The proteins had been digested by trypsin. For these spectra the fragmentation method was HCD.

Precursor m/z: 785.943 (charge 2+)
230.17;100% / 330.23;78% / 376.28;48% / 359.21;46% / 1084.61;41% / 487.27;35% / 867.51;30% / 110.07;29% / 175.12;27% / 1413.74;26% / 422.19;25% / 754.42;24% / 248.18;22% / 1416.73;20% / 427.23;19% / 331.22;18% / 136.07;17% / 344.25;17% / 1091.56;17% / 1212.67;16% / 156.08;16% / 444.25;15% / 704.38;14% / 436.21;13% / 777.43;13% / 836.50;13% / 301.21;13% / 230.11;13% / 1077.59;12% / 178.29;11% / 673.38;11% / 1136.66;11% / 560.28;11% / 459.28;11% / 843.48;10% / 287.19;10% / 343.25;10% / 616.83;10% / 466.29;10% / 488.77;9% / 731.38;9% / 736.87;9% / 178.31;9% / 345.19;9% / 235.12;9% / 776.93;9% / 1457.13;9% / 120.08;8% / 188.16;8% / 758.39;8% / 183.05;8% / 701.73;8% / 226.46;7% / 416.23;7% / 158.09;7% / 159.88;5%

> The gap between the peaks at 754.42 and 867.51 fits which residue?
The match is leucine or isoleucine (L/I): gap 113.09, residue mass 113.08.

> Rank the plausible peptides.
{"[TMT6plex]-EQPLGLPYPATR": 0.99}

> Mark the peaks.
[(175.12, "y1"), (444.25, "y4"), (704.38, "y6"), (1084.61, "y10"), (1212.67, "y11"), (359.21, "b1"), (487.27, "b2"), (754.42, "b5"), (867.51, "b6"), (158.09, "y1-NH3"), (427.23, "y4-NH3"), (331.22, "a1"), (459.28, "a2"), (776.93, "prec-H2O^2"), (777.43, "prec-NH3^2"), (136.07, "imm Y"), (230.17, "tag ion")]

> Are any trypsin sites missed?
No, none.

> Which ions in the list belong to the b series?
b1, b2, b5 and b6.

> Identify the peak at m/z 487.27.
m/z 487.27: b2, the first 2 residues (EQ), charge 1+.